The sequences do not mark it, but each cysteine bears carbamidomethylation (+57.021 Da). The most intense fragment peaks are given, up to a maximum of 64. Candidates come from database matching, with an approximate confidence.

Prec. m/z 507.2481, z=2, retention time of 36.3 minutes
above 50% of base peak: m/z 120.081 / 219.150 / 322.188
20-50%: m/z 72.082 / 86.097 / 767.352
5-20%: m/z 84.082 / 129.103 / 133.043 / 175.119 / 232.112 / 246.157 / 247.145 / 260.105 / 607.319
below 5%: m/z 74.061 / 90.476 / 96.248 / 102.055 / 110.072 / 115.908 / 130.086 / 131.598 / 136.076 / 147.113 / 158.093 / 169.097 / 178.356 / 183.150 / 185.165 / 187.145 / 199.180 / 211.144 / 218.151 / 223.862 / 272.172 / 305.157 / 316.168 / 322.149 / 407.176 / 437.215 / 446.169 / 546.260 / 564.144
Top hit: FVCVADFR 98%
Molecular formula: C46H68N12O12S
Calculated monoisotopic mass: 1012.4800 Da
Precursor error: +1.6 ppm
Share of listed intensity explained: 72%
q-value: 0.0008
Residues the ladder does not order: F1-V2, V4-A5
Assignments:
72.08: immonium V
120.08: immonium F
133.04: immonium C(cam)
158.09: y1-NH3
175.12: y1
219.15: a2
232.11: internal VC-CO
247.15: b2
260.11: internal VC
322.19: y2
407.18: b3
437.22: y3
446.17: internal CVAD
607.32: y5
767.35: y6

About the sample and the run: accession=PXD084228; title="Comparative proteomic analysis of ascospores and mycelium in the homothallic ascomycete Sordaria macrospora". Derived from Sordaria macrospora. Experimental condition: genotype: wild type; medium: SWG medium. Enzymatic digestion was performed using trypsin. Which instrument and fragmentation? Q Exactive HF and HCD.